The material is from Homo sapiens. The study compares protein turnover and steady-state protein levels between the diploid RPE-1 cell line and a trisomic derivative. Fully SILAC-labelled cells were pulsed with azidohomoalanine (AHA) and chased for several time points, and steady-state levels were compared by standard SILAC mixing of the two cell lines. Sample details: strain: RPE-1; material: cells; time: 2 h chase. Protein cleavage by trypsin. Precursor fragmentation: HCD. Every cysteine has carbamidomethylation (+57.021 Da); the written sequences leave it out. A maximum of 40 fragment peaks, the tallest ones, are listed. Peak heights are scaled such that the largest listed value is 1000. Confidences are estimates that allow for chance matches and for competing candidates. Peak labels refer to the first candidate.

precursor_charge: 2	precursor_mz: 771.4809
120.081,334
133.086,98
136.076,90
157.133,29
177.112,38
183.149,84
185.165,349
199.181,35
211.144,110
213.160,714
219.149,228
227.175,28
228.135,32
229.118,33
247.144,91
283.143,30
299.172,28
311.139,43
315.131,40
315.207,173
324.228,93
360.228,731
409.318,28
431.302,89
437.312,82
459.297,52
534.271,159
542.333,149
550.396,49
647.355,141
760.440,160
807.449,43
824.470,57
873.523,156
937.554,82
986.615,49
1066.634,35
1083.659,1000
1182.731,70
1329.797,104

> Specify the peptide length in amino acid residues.
Its length is 13 residues.

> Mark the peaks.
1083.659 is y9 | 360.228 is b3 | 213.160 is b2 | 185.165 is a2 | 120.081 is immonium F | 219.149 is int VF-CO | 760.440 is y6 | 534.271 is y4 | 873.523 is y7 | 542.333 is y9++ | 647.355 is y5 | 211.144 is int PL | 1329.797 is y11 | 324.228 is int PLL | 247.144 is int VF | 431.302 is a4 | 183.149 is int PL-CO | 437.312 is int PLLL | 1182.731 is y10 | 459.297 is b4 | 550.396 is int PLLLL | 986.615 is y8 | 1066.634 is y9-NH3 | 199.181 is int LL-CO | 228.135 is int NI | 227.175 is int LL

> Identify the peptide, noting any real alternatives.
LVFVPLLLLCNIK
Probability: 99%
Next best: none in contention

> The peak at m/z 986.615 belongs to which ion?
The ion observed at m/z 986.615 is y8. It represents the last 8 residues (LLLLCNIK), charge 1+.

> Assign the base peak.
You are looking at y9 at m/z 1083.659, which corresponds to the last 9 residues (PLLLLCNIK), charge 1+.

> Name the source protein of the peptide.
Equilibrative nucleoside transporter 1 (SLC29A1, Q99808), residues 369 to 381.